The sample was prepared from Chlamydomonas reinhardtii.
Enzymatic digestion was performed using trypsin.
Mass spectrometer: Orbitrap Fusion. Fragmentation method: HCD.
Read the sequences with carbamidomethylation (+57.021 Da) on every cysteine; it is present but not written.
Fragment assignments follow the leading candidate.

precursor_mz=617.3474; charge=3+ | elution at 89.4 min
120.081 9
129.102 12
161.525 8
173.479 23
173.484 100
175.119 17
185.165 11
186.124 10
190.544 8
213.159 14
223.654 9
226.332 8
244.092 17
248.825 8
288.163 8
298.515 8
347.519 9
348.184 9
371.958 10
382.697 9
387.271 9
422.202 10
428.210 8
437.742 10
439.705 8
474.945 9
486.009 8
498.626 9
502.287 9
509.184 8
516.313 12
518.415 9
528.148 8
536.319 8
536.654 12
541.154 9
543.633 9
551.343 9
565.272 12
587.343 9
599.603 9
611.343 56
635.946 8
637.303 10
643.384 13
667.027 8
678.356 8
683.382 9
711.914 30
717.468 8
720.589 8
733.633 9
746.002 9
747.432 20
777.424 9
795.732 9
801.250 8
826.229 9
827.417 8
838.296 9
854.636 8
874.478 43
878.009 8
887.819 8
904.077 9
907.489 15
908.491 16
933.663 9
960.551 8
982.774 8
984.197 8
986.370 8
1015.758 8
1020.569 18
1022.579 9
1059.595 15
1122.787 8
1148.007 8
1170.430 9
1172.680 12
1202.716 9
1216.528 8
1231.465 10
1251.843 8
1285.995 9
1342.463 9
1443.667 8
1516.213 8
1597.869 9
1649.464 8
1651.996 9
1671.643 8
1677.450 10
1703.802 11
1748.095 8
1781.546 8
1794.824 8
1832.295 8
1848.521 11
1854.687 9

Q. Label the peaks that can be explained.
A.
175.12: y1
387.27: y3
516.31: y4
777.42: y6
874.48: y7
437.74: y7(2+)
1059.60: y9
1172.68: y10
643.38: y11(2+)
711.91: y12(2+)
747.43: y13(2+)
498.63: y13(3+)
536.32: y14(3+)
244.09: b2
428.21: b4
565.27: b5
678.36: b6
611.34: precursor-H2O(3+)
120.08: imm(F)
536.65: y14(3+) iso1

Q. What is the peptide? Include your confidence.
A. ENIAHLIGKPNFEVIR
Match probability: 0.99